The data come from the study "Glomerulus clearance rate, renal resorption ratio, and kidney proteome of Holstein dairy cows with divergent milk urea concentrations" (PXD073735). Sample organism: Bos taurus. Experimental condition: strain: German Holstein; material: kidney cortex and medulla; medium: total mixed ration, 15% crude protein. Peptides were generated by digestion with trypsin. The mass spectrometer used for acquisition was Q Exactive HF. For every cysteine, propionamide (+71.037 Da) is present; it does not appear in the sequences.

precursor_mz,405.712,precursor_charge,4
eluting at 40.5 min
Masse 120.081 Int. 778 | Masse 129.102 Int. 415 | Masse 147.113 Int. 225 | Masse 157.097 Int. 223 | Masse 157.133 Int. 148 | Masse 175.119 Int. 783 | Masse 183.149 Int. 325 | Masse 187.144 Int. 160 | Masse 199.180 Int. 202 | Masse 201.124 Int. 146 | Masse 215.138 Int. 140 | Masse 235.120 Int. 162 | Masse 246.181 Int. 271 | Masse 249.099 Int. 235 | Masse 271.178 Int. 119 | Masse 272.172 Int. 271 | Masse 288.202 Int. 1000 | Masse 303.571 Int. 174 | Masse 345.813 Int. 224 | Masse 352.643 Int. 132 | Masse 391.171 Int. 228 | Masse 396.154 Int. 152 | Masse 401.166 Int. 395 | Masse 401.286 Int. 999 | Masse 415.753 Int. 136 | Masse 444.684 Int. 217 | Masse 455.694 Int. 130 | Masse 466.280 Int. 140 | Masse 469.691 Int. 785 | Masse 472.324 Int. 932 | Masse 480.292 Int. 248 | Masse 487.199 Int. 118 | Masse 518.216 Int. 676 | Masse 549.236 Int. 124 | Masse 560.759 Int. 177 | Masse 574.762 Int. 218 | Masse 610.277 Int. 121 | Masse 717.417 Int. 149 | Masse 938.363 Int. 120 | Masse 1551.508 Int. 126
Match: FSHDGQHEPLALLR [secure]
Molecular formula: C72H110N22O21
Explained intensity: 54%
Cleavages seen: 6 of 13
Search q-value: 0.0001
Source protein: B-box and SPRY domain containing (BSPRY, F1MKU3)
Species: Bos taurus
Order taken from the database: F1-E8
Ion assignments: 175.119 y1 | 288.202 y2 | 401.286 y3 | 472.324 y4 | 469.691 b8 2+ | 518.216 b9 2+ | 345.813 b9 3+ | 574.762 b10 2+ | 610.277 b11 2+ | 271.178 y2-NH3 | 120.081 Imm-F